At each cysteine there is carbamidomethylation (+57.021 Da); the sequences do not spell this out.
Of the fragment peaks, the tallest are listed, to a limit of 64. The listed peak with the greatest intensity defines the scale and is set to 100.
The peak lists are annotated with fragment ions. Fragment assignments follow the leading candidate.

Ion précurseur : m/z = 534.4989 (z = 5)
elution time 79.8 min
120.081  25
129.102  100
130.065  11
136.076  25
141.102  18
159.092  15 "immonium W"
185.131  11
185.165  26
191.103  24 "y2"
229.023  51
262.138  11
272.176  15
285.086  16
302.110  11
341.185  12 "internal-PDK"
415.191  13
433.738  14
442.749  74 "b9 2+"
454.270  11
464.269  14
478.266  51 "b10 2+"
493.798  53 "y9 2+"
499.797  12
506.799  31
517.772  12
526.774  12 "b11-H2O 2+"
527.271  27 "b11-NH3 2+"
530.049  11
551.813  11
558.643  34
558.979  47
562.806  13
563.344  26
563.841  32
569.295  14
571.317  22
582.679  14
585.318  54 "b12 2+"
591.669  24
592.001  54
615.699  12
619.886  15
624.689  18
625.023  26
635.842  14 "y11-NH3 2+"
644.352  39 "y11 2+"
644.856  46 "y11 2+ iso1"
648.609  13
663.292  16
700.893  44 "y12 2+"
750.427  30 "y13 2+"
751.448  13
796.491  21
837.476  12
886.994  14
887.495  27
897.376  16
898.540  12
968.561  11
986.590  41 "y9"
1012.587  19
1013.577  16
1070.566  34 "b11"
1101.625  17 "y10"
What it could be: {"KGRIAVGSDADVVIWDPDKLKTITA": "strong"}
PTMs: none; Elemental formula: C119H198N32O37; Monoisotopic mass: 2667.4596 Da; Cleavages seen: 9 of 24; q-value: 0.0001; Taxon: Homo sapiens; Residues whose order the peaks leave open: K1-D9, P17-I23, T24-A25

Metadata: The sample derives from Homo sapiens. Digested with Lys-N. The measurements used Orbitrap Eclipse as the mass spectrometer and HCD for fragmentation.